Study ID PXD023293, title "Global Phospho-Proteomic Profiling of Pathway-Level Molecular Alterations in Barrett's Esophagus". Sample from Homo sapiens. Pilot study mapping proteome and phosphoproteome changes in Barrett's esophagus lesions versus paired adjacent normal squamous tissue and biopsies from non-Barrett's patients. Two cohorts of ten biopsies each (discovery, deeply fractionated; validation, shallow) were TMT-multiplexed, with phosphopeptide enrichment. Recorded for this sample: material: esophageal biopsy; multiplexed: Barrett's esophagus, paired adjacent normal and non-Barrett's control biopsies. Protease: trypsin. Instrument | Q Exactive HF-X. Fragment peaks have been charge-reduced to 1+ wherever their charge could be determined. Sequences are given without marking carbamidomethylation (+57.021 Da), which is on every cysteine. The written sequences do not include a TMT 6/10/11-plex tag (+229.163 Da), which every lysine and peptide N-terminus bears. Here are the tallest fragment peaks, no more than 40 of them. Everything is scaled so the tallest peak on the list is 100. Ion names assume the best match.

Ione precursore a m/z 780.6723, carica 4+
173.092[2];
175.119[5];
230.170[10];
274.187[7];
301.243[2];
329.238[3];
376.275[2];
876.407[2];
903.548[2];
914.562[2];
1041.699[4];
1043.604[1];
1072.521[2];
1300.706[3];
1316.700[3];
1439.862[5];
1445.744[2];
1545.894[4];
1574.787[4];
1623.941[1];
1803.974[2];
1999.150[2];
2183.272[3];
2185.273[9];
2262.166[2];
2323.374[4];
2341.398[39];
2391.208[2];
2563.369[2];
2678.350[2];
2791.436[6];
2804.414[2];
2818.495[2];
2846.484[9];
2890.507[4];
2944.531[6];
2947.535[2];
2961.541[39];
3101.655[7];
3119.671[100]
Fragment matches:
175.119	y(1)
230.170	tag ion
274.187	y(2)
301.243	a(1)
329.238	b(1)
914.562	y(6)
1043.604	y(7)
1316.700	y(10)
1445.744	y(11)
1545.894	b(10)
1574.787	y(12)
1803.974	b(12)
2262.166	y(16)
2391.208	y(17)
2563.369	b(17)
2678.350	y(20)
2791.436	y(21)
2818.495	a(20)
2846.484	b(20)
3119.671	precursor
Leading candidate: VLSSIEQKSN(deam)EEGSEEKGPEVR, 0.85; alternatively VLSSIEQ(deam)KSNEEGSEEKGPEVR, 0.10
Positional isomers that this scan does not fully resolve.
Elemental formula: C124[13C]12H226N31[15N]3O48
Calculated monoisotopic mass: 3118.6602 Da
Mass error: -0.0 ppm
Explained intensity: 55%
Bonds covered: 12 of 21
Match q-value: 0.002
Organism: Homo sapiens
Residues whose order the peaks leave open: S3-I5, Q7-N10, G13-E15, G18-E20